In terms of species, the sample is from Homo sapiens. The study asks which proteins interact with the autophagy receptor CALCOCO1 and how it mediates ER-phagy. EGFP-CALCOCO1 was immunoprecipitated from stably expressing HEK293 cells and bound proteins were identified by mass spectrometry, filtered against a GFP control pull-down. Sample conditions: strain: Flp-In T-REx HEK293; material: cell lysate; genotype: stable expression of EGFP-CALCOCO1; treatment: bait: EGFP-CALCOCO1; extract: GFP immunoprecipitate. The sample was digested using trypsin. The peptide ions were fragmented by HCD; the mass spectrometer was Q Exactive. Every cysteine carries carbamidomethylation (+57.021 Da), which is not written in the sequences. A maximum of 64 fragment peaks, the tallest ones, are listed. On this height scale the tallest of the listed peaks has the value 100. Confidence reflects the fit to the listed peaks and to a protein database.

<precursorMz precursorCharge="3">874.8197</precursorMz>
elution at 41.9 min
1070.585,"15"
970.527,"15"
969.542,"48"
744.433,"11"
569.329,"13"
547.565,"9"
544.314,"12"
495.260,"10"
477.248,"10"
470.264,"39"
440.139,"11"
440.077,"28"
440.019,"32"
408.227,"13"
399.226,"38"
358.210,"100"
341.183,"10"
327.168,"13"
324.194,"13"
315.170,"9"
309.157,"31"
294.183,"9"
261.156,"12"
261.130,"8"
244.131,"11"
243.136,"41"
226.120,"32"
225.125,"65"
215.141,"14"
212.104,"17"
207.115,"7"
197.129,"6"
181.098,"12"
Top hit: (ac)-LSVGAVSSKPTTPTIATPQTVSVPNK
ID confidence: 40%
Next best: none
Annotation:
  261.156 y2 +NK
  358.210 y3 +P
  544.314 y5 +SV
  744.433 y7 +TV
  969.542 y9 +PQ
  1070.585 y10 +T
  243.136 b2 +(ac)-LS
  399.226 b4 +VG
  470.264 b5 +A
  569.329 b6 +V
  244.131 y2-NH3
  341.183 y3-NH3
  225.125 b2-H2O
  324.194 b3-H2O
  215.141 a2
  197.129 int. VP
  212.104 int. PN
  226.120 int. PQ
  309.157 int. TPQ-H2O
  315.170 int. SVGA
  327.168 int. TPQ